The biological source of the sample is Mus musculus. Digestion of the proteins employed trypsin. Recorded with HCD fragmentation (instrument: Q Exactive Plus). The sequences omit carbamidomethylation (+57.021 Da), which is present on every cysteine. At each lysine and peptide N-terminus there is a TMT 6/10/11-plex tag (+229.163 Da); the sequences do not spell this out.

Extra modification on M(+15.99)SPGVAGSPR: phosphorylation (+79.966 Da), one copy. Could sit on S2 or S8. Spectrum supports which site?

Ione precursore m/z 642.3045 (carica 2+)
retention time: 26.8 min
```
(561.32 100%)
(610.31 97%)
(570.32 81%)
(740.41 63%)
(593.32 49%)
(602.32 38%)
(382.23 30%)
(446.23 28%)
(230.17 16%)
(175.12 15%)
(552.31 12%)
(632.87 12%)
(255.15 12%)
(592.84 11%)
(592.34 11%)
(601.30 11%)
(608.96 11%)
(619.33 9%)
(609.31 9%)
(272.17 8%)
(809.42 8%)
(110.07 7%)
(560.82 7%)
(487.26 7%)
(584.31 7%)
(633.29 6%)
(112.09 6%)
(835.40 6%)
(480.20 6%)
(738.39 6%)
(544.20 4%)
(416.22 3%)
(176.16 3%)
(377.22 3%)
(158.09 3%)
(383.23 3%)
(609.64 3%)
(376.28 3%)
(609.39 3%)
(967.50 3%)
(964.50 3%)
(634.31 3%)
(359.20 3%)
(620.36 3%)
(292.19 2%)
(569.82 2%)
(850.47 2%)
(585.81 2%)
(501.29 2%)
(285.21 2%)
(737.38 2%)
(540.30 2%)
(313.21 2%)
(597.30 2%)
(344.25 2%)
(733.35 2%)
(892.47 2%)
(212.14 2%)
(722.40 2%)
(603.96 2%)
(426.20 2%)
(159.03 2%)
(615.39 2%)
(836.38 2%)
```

The modified site is S2, giving M(+15.99)S(+79.97)PGVAGSPR. There is a fit between y_5 at 487.26, b_2 at 544.20 and y_8 at 740.41 and S2, and none between y_5 at 487.26, b_2 at 544.20 and y_8 at 740.41 and S8.

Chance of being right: 99%
Fragment matches:
prec-CH4SO 2+ 610.31
y_8 740.41
prec-H3PO4 2+ 593.32
b_2-H3PO4 446.23
intact tag 230.17
y_1 175.12
y_2-NH3 255.15
y_2 272.17
y_9-H3PO4 809.42
y_5 487.26
prec-H2O 2+ 633.29
R-NH3 immonium 112.09
b_2-CH4SO 480.20
b_2 544.20
y_4 416.22
y_1-NH3 158.09
y_3 359.20
b_5-CH4SO 733.35
y_8-H2O 722.40